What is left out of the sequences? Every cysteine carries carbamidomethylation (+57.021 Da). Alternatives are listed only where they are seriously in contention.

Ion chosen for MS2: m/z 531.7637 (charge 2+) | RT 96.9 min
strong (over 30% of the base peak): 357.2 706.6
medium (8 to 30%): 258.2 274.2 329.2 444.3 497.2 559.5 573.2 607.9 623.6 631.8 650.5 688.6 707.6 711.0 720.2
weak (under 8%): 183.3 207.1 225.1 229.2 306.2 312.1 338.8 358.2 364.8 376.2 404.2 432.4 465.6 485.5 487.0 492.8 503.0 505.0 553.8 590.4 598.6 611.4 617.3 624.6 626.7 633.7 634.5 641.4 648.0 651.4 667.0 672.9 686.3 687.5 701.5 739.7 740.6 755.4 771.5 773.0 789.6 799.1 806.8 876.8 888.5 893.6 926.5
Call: [+27.9949]-DNVFDGLVR
Chance of being right: 85%
Other contenders: something else, 15%
PTMs: formylation on the N-terminus; Calculated monoisotopic mass: 1061.5142 Da; Error: -1.2 ppm; Backbone bonds with an ion: 6 of 8; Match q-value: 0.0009; Protein match: Apolipoprotein B-100 (APOB, P04114); Observed mass: 1061.513 Da; Order not fixed by the main ion series: D1-N2, G6-L7
Annotated peaks: b2 = 258.2, y2 = 274.2, a3 = 329.2, b3 = 357.2, b3 iso1 = 358.2, y4 = 444.3, y5 = 559.5, y6-H2O = 688.6, y6 = 706.6, y6 iso1 = 707.6, b7-H2O = 771.5, b7 = 789.6, b8 = 888.5

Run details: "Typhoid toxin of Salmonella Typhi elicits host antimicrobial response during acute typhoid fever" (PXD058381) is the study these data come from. Sample source (organism): Homo sapiens. Sample details: material: blood plasma, immunodepleted of 14 abundant proteins. Enzyme: trypsin. The instrument was LTQ Orbitrap Elite, and the fragmentation method was CID. The fragment scans are low resolution (about ±0.5 m/z).